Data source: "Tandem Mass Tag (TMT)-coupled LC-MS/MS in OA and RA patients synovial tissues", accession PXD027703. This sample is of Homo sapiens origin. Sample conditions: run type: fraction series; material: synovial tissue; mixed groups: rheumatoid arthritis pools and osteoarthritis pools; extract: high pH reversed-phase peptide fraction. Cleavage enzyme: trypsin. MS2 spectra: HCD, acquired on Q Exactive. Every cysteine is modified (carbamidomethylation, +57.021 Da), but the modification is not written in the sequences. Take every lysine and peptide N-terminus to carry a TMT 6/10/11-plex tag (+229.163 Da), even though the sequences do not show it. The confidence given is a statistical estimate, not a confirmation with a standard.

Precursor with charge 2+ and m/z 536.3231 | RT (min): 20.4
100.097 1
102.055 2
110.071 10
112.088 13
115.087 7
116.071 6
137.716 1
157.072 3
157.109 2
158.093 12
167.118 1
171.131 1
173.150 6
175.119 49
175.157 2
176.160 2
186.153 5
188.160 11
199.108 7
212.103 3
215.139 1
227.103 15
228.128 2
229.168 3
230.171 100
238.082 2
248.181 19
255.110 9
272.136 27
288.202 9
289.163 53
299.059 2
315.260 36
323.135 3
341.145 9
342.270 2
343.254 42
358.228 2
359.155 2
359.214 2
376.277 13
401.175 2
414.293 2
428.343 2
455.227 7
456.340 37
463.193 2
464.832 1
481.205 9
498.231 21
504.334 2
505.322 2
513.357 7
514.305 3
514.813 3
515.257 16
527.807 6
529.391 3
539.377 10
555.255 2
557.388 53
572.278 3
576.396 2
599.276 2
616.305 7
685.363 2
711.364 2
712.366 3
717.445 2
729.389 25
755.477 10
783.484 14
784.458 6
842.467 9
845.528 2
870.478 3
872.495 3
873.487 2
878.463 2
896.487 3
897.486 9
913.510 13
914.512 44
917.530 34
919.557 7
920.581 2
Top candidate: ILTPENR, 95%
Elemental formula: C44[13C]4H83N12[15N]O14
Precursor mass error: +2.7 ppm
Matched intensity: 64%
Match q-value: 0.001
Interpreted peaks: 175.12 -> y1 | 289.16 -> y2 | 515.26 -> y4 | 616.31 -> y5 | 729.39 -> y6 | 343.25 -> b1 | 456.34 -> b2 | 557.39 -> b3 | 783.48 -> b5 | 157.11 -> y1-H2O | 158.09 -> y1-NH3 | 272.14 -> y2-NH3 | 401.18 -> y3-NH3 | 498.23 -> y4-NH3 | 599.28 -> y5-NH3 | 712.37 -> y6-NH3 | 539.38 -> b3-H2O | 315.26 -> a1 | 428.34 -> a2 | 529.39 -> a3 | 527.81 -> p-NH3++ | 199.11 -> internal TP | 215.14 -> internal LT | 227.10 -> internal PE | 323.14 -> internal PEN-H2O | 341.15 -> internal PEN | 102.06 -> Imm-E | 112.09 -> Imm-R-NH3 | 230.17 -> cleaved tag